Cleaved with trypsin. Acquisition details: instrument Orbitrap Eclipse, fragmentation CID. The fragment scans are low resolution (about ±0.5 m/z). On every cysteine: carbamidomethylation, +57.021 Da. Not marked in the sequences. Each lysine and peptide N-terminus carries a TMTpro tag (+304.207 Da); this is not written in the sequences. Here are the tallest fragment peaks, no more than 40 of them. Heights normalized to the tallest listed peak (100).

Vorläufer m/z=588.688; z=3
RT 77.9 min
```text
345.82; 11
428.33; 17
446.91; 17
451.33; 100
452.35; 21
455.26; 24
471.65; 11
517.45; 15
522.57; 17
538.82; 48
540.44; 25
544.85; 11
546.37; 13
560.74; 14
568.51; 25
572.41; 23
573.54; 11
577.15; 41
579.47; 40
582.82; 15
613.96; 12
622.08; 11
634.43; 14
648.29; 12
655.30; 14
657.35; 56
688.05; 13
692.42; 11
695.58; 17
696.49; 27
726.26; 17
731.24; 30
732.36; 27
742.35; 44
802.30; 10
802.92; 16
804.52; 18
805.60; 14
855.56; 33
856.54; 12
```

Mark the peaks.
428.33 -> b5^2, 451.33 -> y1, 452.35 -> y1 M+1, 455.26 -> y5^2, 546.37 -> b2, 579.47 -> y2, 582.82 -> prec-18^3, 657.35 -> b9^2, 742.35 -> b4, 855.56 -> b5, 856.54 -> b5 M+1

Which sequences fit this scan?
QLPVLSDQQK
Conf.: 0.99

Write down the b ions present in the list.
b2, b4, b5 and b9.